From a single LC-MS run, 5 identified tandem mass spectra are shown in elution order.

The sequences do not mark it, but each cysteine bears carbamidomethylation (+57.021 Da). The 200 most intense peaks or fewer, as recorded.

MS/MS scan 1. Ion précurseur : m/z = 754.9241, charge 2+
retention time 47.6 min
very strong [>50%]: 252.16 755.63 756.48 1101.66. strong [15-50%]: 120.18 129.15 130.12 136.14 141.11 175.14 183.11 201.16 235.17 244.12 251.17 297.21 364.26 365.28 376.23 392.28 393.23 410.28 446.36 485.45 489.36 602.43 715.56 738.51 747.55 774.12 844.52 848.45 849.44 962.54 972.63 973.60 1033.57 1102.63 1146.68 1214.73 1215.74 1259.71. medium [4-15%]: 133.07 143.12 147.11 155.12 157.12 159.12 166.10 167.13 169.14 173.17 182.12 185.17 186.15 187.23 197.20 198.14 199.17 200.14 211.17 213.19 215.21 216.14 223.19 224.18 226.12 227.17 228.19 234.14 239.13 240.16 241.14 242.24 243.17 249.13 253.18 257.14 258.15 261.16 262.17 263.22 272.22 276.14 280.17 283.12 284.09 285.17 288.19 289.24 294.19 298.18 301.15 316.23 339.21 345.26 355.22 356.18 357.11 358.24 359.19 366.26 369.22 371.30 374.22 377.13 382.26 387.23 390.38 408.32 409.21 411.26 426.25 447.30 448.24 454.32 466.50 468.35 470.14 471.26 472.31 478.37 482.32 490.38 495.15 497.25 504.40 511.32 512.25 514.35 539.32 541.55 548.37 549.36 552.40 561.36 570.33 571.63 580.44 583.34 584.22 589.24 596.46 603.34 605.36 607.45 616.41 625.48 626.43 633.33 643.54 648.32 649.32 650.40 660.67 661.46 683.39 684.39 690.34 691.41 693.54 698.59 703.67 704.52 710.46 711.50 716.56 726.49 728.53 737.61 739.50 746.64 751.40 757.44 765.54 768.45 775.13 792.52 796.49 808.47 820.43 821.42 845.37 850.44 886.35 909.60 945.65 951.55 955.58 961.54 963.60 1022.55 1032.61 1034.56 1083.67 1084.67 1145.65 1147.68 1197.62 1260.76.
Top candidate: LHLLAIGTEDGTLR [90%]
Precursor neutral mass: 1507.834 Da; Stretches of unproven order: L1-H2, G7-T8, G11-T12
Ions assigned: y1 (175.14) | y2 (288.19) | y4 (446.36) | y5 (561.36) | y6 (690.34) | y8 (848.45) | y9 (961.54) | y10 (1032.61) | y11 (1145.65) | b2 (251.17) | b3 (364.26) | b5 (548.37) | b6 (661.46) | b8^2+ (410.28) | b6-H2O (643.54) | a2 (223.19)

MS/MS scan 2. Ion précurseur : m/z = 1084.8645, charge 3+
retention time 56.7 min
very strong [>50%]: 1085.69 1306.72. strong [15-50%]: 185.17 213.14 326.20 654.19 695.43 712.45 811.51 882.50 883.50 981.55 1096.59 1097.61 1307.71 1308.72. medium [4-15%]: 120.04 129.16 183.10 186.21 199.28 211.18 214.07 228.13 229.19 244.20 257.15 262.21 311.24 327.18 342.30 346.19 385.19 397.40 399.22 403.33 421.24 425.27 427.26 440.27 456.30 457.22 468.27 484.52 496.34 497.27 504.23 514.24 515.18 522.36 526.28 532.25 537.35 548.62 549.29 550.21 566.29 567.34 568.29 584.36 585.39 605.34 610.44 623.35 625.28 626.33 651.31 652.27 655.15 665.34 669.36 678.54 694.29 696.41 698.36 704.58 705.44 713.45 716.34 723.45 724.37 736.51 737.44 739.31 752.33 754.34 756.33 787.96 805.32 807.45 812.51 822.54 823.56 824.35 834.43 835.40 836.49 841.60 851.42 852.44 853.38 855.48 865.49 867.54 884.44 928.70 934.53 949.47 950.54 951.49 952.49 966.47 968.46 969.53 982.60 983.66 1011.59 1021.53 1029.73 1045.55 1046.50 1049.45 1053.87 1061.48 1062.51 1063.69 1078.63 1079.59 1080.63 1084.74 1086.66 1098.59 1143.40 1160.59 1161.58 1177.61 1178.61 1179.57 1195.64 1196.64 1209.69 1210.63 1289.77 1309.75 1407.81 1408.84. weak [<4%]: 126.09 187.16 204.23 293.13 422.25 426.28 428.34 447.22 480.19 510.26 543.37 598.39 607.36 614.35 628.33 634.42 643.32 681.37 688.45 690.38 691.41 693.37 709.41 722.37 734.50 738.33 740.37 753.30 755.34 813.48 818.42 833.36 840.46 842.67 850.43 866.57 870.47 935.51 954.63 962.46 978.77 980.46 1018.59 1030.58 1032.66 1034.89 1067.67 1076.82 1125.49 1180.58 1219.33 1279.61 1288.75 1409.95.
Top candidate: VLLNNDGNQQVTTEDGFTPIDVAVQQGHDK [99%]
Precursor neutral mass: 3251.572 Da; Stretches of unproven order: V1-L2, N5-D6, G7-N8, Q10-V11, T12-F17, I20-D21, D29-K30
Ions assigned: y2 (262.21) | y3 (399.22) | y4 (456.30) | y5 (584.36) | y6 (712.45) | y7 (811.51) | y8 (882.50) | y9 (981.55) | y11 (1209.69) | y12 (1306.72) | y12^2+ (654.19) | y13 (1407.81) | y13^2+ (704.58) | y19^2+ (1029.73) | y21^2+ (1143.40) | b2 (213.14) | b3 (326.20) | b4 (440.27) | b6 (669.36) | b8 (840.46) | b9 (968.46) | b11 (1195.64) | y1-H2O (129.16) | y2-H2O (244.20) | y5-H2O (566.29) | y5-NH3 (567.34) | y8-NH3 (865.49) | y12-H2O (1288.75) | b5-NH3 (537.35) | b7-NH3 (709.41) | b9-H2O (950.54) | b9-NH3 (951.49) | b11-NH3 (1178.61) | a2 (185.17) | y6-NH3 or y13-H2O^2+ (695.43) | y10 or b10 (1096.59) | immonium F (120.04) | y4 13C (457.22) | y5-NH3 13C (568.29) | y5 13C (585.39) | y6 13C (713.45) | y7 13C (812.51) | y8 13C (883.50) | b9-NH3 13C (952.49) | b9 13C (969.53) | y9 13C (982.60) | b11-NH3 13C (1179.57) | y11 13C (1210.63) | y12 13C (1307.71) | y13 13C (1408.84)

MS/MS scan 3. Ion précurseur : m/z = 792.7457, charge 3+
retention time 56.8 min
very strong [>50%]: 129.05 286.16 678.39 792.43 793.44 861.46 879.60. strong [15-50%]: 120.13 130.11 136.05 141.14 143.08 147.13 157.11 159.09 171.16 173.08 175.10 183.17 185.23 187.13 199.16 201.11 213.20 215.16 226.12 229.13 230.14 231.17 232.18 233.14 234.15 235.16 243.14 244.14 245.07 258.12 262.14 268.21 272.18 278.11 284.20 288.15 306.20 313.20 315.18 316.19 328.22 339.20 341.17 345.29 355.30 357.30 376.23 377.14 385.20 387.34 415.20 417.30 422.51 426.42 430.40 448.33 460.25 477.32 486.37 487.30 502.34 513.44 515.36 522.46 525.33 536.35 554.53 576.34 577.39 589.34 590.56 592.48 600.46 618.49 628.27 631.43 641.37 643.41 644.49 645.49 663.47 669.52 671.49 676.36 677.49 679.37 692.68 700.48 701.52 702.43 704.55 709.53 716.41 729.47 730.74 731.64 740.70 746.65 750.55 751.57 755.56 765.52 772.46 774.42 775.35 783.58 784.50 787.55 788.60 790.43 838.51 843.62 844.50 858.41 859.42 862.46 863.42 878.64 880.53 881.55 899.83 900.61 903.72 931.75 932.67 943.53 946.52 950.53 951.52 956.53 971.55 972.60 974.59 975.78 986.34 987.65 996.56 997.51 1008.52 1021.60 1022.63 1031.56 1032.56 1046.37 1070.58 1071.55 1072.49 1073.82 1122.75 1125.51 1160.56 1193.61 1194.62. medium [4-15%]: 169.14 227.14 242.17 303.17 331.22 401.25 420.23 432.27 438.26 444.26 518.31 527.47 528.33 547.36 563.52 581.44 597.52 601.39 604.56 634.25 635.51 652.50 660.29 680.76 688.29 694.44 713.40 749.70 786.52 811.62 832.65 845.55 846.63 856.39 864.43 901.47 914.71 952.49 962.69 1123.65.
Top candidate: LVAAAQSSQDVLATAAESSVGSVSK [99%]
Taxon: Exaiptasia diaphana; Precursor neutral mass: 2375.215 Da; Stretches of unproven order: L1-V2, Q6-S7, S8-D10, A13-T14, S22-V23
Ions assigned: y1 (147.13) | y2 (234.15) | y4 (420.23) | y5 (477.32) | y6 (576.34) | y7 (663.47) | y8 (750.55) | y9 (879.60) | y10 (950.53) | y11 (1021.60) | y13 (1193.61) | y13^2+ (597.52) | b2 (213.20) | b3 (284.20) | b4 (355.30) | b5 (426.42) | b7 (641.37) | b10 (971.55) | b11 (1070.58) | b12^2+ (592.48) | b14^2+ (678.39) | b16^2+ (749.70) | y5-NH3 (460.25) | a2 (185.23) | y8 13C (751.57) | y9 13C (880.53) | y10 13C (951.52) | b10 13C (972.60) | b11 13C (1071.55) | y13 13C (1194.62)

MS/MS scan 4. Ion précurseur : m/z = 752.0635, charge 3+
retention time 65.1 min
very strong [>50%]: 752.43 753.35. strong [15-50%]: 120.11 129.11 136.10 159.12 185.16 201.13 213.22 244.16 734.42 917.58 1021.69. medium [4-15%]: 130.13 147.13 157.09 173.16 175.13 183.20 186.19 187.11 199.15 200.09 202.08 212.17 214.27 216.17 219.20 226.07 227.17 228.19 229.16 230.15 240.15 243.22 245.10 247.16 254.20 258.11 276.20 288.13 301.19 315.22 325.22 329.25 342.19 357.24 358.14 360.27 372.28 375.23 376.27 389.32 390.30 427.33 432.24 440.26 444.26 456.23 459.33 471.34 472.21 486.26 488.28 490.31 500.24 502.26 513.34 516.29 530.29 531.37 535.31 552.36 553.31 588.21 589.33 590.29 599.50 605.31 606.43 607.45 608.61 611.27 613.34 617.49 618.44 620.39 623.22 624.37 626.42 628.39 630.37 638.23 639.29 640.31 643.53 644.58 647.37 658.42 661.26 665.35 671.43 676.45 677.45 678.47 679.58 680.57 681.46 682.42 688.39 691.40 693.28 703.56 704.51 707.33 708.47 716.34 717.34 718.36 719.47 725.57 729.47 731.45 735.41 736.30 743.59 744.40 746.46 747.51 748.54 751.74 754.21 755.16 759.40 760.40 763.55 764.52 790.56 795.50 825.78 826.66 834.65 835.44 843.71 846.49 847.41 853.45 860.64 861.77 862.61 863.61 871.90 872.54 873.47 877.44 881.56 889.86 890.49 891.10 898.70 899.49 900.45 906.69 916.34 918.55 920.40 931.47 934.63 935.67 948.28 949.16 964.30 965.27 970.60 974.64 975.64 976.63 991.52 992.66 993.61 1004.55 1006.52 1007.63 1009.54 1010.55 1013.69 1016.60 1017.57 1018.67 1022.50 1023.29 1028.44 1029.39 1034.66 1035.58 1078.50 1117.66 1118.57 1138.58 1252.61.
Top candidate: LVFVQSAEKNEFWSSLLEK [99%]
Precursor neutral mass: 2253.169 Da; Stretches of unproven order: L1-V2, S6-K9, S15-L16
Ions assigned: y1 (147.13) | y2 (276.20) | y3 (389.32) | y5 (589.33) | y6 (676.45) | y7 (862.61) | y8 (1009.54) | y9 (1138.58) | y10 (1252.61) | y14^2+ (834.65) | y15^2+ (898.70) | y16^2+ (948.28) | y17^2+ (1021.69) | b2 (213.22) | b3 (360.27) | b4 (459.33) | y1-H2O (129.11) | a2 (185.16) | immonium F (120.11) | immonium W (159.12) | y3 13C (390.30) | y6 13C (677.45)

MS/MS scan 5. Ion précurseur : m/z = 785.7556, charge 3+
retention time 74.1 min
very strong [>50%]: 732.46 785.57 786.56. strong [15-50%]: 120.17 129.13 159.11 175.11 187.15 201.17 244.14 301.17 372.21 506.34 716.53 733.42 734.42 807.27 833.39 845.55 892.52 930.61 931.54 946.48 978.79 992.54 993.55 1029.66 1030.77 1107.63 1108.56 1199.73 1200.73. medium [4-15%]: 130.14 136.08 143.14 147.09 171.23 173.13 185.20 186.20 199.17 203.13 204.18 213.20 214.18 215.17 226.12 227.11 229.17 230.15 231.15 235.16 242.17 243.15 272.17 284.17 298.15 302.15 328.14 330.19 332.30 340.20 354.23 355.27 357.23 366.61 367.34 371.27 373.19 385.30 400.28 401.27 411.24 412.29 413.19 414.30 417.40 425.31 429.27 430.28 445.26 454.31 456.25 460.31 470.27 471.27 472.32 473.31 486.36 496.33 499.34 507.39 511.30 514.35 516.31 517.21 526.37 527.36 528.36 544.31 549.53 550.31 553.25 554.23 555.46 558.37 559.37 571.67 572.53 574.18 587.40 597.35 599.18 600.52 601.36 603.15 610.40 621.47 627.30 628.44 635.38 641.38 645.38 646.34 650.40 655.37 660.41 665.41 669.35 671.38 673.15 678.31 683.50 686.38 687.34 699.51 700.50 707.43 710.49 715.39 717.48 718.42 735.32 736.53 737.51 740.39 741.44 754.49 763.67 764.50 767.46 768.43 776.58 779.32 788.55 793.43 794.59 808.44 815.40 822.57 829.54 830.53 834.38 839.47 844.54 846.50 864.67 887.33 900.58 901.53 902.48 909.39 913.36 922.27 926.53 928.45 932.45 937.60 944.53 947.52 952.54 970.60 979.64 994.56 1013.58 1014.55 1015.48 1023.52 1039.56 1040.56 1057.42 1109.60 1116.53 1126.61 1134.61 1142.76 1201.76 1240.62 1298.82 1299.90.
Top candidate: DAGGVNNDGSGLVGLVTIAEALKGK [99%]
Taxon: Exaiptasia diaphana; Precursor neutral mass: 2354.245 Da; Stretches of unproven order: D1-A2, G9-S10, G11-L12, A21-L22
Ions assigned: y1 (147.09) | y2 (204.18) | y3 (332.30) | y5 (516.31) | y6 (645.38) | y7 (716.53) | y8 (829.54) | y9 (930.61) | y10 (1029.66) | y11 (1142.76) | y12 (1199.73) | y12^2+ (600.52) | y13 (1298.82) | y17^2+ (807.27) | y18^2+ (864.67) | y20^2+ (978.79) | b2 (187.15) | b3 (244.14) | b4 (301.17) | b5 (400.28) | b6 (514.35) | b10 (887.33) | b12 (1057.42) | y2-H2O (186.20) | y5-NH3 (499.34) | b3-H2O (226.12) | b6-H2O (496.33) | b11-H2O (926.53) | a2 (159.11) | y7 13C (717.48) | y8 13C (830.53) | y9 13C (931.54) | y10 13C (1030.77) | y12 13C (1200.73) | y13 13C (1299.90)

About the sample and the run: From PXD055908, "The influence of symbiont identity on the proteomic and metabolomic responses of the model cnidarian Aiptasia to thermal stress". The sample analysed here came from Exaiptasia diaphana. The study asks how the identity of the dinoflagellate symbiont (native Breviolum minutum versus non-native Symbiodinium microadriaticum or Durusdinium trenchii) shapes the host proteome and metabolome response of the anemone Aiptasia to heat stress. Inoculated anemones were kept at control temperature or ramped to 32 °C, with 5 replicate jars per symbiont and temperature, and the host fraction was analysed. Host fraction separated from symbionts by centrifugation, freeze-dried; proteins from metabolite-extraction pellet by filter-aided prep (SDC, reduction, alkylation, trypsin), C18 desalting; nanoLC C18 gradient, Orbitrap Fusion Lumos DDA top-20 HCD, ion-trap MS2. The protease here was trypsin. Instrument and fragmentation method: Orbitrap Fusion Lumos, HCD. Expect fragment mass errors of up to 0.5 m/z.